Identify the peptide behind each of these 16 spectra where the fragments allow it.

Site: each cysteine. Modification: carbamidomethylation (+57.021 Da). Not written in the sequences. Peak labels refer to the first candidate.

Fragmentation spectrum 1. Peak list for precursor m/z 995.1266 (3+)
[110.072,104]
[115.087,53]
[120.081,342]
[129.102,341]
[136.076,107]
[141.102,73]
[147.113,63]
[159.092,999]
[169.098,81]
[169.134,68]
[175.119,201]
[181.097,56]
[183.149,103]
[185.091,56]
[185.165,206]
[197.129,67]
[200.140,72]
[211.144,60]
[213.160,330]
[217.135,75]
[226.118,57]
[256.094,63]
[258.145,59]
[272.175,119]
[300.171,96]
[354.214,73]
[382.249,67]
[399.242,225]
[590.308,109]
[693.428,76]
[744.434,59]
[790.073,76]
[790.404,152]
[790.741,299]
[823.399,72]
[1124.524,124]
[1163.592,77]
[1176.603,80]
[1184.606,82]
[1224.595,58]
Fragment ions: none
Assignment: unknown

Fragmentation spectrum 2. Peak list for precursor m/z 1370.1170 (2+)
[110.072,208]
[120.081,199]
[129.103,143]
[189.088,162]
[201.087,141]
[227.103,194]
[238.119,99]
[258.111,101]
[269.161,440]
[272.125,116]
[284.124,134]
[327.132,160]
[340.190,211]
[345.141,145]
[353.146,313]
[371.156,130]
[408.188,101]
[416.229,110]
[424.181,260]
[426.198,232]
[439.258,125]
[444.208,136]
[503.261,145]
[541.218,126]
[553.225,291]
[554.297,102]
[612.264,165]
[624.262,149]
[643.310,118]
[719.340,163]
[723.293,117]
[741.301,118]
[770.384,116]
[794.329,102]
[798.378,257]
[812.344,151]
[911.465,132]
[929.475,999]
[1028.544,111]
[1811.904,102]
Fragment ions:
269.161	y2
416.229	y3
503.261	y4
719.340	y6
929.475	y8
1028.544	y9
1811.904	y16
189.088	b2
911.465	y8-H2O
258.111	b3-H3PO4
345.141	b4-H3PO4
444.208	b5-H3PO4
201.087	AE internal
227.103	PE internal
272.125	AEA internal
340.190	PEI internal
439.258	PEIV internal
110.072	Imm-H
120.081	Imm-F
Assignment: STS[+79.9663]SVDAEAPEIVDETVPLSESFHI
How sure: doubtful, 35%
Also possible: STSS[+79.9663]VDAEAPEIVDETVPLSESFHI (doubtful, 30%); STSSVDAEAPEIVDET[+79.9663]VPLSESFHI (doubtful, 10%); S[+79.9663]TSSVDAEAPEIVDETVPLSESFHI (doubtful, 10%)

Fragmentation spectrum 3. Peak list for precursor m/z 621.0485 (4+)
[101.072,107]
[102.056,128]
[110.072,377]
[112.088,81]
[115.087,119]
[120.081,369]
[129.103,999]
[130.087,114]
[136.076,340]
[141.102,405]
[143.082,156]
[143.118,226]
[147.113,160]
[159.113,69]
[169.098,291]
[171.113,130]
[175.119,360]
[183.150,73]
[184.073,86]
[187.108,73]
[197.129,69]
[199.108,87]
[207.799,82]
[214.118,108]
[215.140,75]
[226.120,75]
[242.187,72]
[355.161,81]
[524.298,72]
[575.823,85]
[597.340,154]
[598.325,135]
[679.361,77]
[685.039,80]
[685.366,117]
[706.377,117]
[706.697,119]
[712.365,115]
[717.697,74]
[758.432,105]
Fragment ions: none
Assignment: not identified

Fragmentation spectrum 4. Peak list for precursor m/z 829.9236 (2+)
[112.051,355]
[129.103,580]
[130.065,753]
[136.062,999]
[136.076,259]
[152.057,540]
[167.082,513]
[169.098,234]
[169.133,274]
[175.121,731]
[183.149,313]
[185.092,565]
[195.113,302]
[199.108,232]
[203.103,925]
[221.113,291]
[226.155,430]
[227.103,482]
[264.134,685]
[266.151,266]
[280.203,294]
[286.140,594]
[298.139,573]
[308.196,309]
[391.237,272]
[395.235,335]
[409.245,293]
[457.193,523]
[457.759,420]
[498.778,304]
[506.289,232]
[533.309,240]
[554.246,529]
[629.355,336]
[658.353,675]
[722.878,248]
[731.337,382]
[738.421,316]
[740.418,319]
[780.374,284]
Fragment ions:
221.113	y2
629.355	y6
226.155	b2
203.103	y2-H2O
395.235	b4-NH3
738.421	b8-H3PO4
Assignment: KPSVVASS[+79.9663]PPPPITTT
How sure: tentative, 60%
Also possible: KPSVVAS[+79.9663]SPPPPITTT (doubtful, 15%)

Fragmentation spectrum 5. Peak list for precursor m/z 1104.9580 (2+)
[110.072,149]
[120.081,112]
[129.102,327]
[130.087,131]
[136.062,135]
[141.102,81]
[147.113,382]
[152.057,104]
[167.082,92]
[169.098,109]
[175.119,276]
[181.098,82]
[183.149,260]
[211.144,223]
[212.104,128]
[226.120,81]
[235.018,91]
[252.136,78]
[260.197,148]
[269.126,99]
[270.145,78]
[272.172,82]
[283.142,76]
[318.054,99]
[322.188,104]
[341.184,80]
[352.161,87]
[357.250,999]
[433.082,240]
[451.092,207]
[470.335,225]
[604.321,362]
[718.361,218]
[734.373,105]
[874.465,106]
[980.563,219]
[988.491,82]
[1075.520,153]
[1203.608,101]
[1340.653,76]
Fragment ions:
147.113	y1
260.197	y2
357.250	y3
470.335	y4
129.102	y1-H2O
130.087	y1-NH3
1340.653	y12-H3PO4
Assignment: ENS[+79.9663]SGSKS[+79.9663]EDEAELDIPLK at M+1
How sure: doubtful, 30%
Also possible: ENSS[+79.9663]GSKS[+79.9663]EDEAELDIPLK at M+1 (doubtful, 25%); ENSSGS[+79.9663]KS[+79.9663]EDEAELDIPLK at M+1 (doubtful, 15%)

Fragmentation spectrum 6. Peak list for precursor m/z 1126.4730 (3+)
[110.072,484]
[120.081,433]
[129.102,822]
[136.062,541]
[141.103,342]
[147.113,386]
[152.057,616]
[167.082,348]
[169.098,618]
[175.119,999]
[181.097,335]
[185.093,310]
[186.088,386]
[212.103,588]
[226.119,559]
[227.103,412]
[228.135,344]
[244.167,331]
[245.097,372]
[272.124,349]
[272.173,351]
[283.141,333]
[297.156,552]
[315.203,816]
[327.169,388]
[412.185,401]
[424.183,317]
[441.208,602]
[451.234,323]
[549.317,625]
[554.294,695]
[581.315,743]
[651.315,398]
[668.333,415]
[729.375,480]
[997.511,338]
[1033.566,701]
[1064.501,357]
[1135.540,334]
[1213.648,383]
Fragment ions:
147.113	y1
315.203	y3
549.317	y5
1064.501	y10
1135.540	y11
729.375	b6
129.102	y1-H2O
110.072	Imm-H
Assignment: RLEGCIDS[+79.9663]ADDEDEELGAGQANSGQEPHPAK at M+2
How sure: tentative, 55%

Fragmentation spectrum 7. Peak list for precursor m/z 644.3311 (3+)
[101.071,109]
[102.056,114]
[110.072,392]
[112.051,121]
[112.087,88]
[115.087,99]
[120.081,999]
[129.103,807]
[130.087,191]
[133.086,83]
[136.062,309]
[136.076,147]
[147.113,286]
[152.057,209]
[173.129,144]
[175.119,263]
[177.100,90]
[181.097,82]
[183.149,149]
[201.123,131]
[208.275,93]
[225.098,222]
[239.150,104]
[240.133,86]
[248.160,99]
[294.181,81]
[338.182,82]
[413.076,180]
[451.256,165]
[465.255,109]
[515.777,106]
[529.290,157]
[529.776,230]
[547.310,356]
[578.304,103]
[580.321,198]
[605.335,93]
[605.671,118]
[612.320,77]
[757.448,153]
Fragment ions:
147.113	y1
248.160	y2
547.310	y5
757.448	y7
129.103	y1-H2O
130.087	y1-NH3
529.290	y5-H2O
239.150	b2-H2O
240.133	b2-NH3
120.081	b2-H2O++
101.071	a1
102.056	Imm-E
110.072	Imm-H
112.087	Imm-R-NH3
Assignment: QKLDRVS[+79.9663]HEPIPTTTK at M+1
How sure: fairly confident, 90%
Residues the ladder does not order: Q1-E9, P10-I11, P12-T14

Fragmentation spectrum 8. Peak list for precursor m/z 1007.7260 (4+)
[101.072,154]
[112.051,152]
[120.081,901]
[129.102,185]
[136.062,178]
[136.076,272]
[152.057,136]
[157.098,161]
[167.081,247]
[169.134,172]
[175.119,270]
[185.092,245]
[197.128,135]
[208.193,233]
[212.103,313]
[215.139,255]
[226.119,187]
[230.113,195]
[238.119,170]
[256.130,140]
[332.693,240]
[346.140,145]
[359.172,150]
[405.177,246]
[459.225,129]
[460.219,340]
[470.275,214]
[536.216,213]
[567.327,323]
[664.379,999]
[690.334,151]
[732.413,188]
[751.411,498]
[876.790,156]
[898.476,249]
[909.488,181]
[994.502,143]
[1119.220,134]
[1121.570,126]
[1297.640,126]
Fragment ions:
175.119	y1
470.275	y4
567.327	y5
664.379	y6
332.693	y6++
751.411	y7
898.476	y8
1297.640	y12
167.081	b2-H3PO4
157.098	PS-CO internal
169.134	PV-CO internal
185.092	PS internal
197.128	PV internal
212.103	PN internal
215.139	TI internal
230.113	GAT internal
238.119	PSA-H2O internal
256.130	PSA internal
405.177	PSYG internal
120.081	Imm-F
136.076	Imm-Y
Assignment: S[+79.9663]PSVNNLETFGATIPSYGM[+15.9949]PSAPVTNGPNMFSPPPPTR at M+2
How sure: doubtful, 15%
Also possible: SPS[+79.9663]VNNLETFGATIPSYGM[+15.9949]PSAPVTNGPNMFSPPPPTR at M+2 (doubtful, 15%); SPSVNNLET[+79.9663]FGATIPSYGM[+15.9949]PSAPVTNGPNMFSPPPPTR at M+2 (doubtful, 5%); SPSVNNLETFGATIPSY[+79.9663]GM[+15.9949]PSAPVTNGPNMFSPPPPTR at M+2 (doubtful, 5%)

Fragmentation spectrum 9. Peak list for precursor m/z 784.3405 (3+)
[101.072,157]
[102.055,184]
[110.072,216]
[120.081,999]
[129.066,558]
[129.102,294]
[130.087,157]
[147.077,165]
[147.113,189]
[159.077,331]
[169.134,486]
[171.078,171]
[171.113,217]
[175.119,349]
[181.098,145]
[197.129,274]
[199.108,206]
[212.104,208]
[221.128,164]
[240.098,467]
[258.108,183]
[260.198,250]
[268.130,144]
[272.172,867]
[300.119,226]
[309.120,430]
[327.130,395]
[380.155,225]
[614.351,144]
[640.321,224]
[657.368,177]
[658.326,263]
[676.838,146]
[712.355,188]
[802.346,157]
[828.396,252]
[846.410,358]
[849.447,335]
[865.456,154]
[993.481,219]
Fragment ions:
175.119	y1
272.172	y2
658.326	y6
846.410	y8
993.481	y9
129.066	b2
640.321	y6-H2O
828.396	y8-H2O
101.072	a2
300.119	PSD internal
120.081	Imm-F
Assignment: GAS[+79.9663]PSDFGTPTSATFSTGQNSPR at M+1
How sure: doubtful, 30%
Also possible: GASPSDFGT[+79.9663]PTSATFSTGQNSPR at M+1 (doubtful, 25%); GASPSDFGTPTS[+79.9663]ATFSTGQNSPR at M+1 (doubtful, 10%); GASPS[+79.9663]DFGTPTSATFSTGQNSPR at M+1 (doubtful, 10%)

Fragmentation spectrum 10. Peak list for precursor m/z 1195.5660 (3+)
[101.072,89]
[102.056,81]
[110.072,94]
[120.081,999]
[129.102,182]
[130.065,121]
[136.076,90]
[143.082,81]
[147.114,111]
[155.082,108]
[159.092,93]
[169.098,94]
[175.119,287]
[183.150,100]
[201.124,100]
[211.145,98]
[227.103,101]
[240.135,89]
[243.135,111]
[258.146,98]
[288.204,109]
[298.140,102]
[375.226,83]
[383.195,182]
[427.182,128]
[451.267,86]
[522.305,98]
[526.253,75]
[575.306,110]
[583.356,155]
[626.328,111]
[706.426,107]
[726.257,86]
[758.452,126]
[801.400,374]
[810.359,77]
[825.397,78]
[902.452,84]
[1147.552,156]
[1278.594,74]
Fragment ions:
147.114	y1
375.226	y3
575.306	y5
801.400	y7
902.452	y8
1147.552	y11
1278.594	y12
810.359	b7
129.102	y1-H2O
258.146	y2-H2O
298.140	PEA internal
427.182	PEAE internal
526.253	PEAEV internal
101.072	Imm-Q
102.056	Imm-E
159.092	Imm-W
Assignment: SS[+79.9663]TLNARPVTDNADLELLQWMSSATPEAEVEK at M+2
How sure: doubtful, 35%
Also possible: S[+79.9663]STLNARPVTDNADLELLQWMSSATPEAEVEK at M+2 (doubtful, 30%); SST[+79.9663]LNARPVTDNADLELLQWMSSATPEAEVEK at M+2 (doubtful, 20%)

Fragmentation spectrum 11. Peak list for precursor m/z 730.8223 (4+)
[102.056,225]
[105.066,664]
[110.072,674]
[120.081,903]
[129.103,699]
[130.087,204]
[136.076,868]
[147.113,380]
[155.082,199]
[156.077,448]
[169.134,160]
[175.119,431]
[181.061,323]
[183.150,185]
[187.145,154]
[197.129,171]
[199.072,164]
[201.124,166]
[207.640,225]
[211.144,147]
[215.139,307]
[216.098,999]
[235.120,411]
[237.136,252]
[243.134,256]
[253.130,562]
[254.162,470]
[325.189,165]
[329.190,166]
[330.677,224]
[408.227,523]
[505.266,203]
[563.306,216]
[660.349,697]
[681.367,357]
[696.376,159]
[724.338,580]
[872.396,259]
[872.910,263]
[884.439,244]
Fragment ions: none
Assignment: no confident match

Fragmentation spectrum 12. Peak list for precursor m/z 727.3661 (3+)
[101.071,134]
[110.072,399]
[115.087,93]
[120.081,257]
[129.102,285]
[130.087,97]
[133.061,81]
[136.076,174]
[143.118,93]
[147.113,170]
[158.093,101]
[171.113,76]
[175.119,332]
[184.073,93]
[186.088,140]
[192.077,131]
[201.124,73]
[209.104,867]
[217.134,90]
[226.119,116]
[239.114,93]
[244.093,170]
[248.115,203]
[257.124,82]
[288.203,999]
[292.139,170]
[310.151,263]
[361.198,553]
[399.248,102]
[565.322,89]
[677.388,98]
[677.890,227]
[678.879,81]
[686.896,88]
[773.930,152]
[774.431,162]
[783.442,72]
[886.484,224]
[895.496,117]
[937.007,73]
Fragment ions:
175.119	y1
288.203	y2
209.104	b2
310.151	b3
158.093	y1-NH3
773.930	y14-H3PO4++
886.484	y16-H3PO4++
937.007	y17-H3PO4++
292.139	b3-H2O
143.118	VA-CO internal
171.113	VA internal
226.119	PQ internal
239.114	HT internal
101.071	Imm-Q
110.072	Imm-H
120.081	Imm-F
774.431	y14-H3PO4++ isotope
Assignment: AHTPQPPFVARPPS[+79.9663]VNDIR at M+1
How sure: fairly confident, 85%
Residues the ladder does not order: A1-H2, P4-D17

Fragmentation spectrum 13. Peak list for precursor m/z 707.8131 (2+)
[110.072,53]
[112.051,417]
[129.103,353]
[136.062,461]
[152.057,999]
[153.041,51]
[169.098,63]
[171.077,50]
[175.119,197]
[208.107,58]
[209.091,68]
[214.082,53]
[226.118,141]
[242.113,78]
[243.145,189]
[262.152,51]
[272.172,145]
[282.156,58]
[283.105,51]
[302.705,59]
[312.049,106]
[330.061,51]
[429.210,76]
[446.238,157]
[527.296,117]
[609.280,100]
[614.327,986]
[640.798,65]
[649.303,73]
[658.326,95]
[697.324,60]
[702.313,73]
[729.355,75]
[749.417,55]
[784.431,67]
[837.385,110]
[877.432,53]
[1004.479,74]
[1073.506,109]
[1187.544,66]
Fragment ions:
175.119	y1
262.152	y2
446.238	y4
614.327	y6
729.355	y7
429.210	y8++
1004.479	y9
243.145	b2
1073.506	y10-H3PO4
1187.544	y11-H3PO4
226.118	b2-NH3
702.313	b6-H3PO4
658.326	p-H3PO4++
Assignment: KNS[+79.9663]FQDPAPSSR at M+1
How sure: confident, 99%
Residues the ladder does not order: K1-N2, P7-A8, P9-S10

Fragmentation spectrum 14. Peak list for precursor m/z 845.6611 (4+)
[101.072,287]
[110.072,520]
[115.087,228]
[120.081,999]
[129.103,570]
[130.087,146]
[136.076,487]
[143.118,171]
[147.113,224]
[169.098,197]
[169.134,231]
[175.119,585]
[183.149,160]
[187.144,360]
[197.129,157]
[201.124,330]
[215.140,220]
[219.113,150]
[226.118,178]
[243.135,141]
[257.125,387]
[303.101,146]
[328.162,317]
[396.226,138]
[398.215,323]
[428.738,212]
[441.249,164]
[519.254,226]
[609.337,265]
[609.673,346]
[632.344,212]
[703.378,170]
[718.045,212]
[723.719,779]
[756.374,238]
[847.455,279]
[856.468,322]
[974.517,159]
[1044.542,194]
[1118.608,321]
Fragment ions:
175.119	y1
856.468	y8
428.738	y8++
1044.542	y10
328.162	b6++
101.072	a1
120.081	Imm-F
Assignment: QDGTRPQT[+79.9663]PMRPGTSSFVNPVSTPQGSPSKR at M+2
How sure: doubtful, 35%
Also possible: QDGT[+79.9663]RPQTPMRPGTSSFVNPVSTPQGSPSKR at M+2 (doubtful, 10%); QDGTRPQTPMRPGTS[+79.9663]SFVNPVSTPQGSPSKR at M+2 (doubtful, 5%); QDGTRPQTPMRPGTSS[+79.9663]FVNPVSTPQGSPSKR at M+2 (doubtful, 5%)

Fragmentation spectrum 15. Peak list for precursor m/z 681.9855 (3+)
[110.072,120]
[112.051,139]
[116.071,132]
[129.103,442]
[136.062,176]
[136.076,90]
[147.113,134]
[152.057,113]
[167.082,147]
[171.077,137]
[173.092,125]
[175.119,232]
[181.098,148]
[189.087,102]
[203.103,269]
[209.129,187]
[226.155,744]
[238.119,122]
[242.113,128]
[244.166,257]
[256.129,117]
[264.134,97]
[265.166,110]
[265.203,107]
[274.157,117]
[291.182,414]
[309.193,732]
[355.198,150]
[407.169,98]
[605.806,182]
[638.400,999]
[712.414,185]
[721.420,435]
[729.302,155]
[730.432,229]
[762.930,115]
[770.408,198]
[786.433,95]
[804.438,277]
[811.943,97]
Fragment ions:
175.119	y1
638.400	y6
226.155	b2
407.169	b3
770.408	y14-H3PO4++
209.129	b2-NH3
309.193	b3-H3PO4
Assignment: KPT[+79.9663]PPISRTS[+79.9663]T[+79.9663]PPVIGR
How sure: doubtful, 20%
Also possible: KPT[+79.9663]PPIS[+79.9663]RTST[+79.9663]PPVIGR (doubtful, 20%); KPT[+79.9663]PPISRT[+79.9663]ST[+79.9663]PPVIGR (doubtful, 15%); KPT[+79.9663]PPIS[+79.9663]RTS[+79.9663]TPPVIGR (doubtful, 5%)

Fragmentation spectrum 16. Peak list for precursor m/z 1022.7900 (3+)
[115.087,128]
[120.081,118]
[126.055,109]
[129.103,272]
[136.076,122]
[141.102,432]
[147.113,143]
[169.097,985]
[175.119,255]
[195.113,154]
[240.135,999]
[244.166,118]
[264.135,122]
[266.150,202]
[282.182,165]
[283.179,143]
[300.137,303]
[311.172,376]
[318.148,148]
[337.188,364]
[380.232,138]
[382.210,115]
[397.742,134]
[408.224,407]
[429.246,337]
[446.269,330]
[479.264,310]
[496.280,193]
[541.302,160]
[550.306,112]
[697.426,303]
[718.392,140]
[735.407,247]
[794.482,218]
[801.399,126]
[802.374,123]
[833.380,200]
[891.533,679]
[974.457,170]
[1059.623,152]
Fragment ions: none
Assignment: no reliable match

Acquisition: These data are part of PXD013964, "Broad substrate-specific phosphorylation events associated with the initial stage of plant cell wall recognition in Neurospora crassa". The sample was obtained from Neurospora crassa. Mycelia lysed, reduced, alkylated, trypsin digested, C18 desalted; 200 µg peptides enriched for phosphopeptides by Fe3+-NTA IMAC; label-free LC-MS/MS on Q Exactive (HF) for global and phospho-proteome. The peptides result from digestion with trypsin.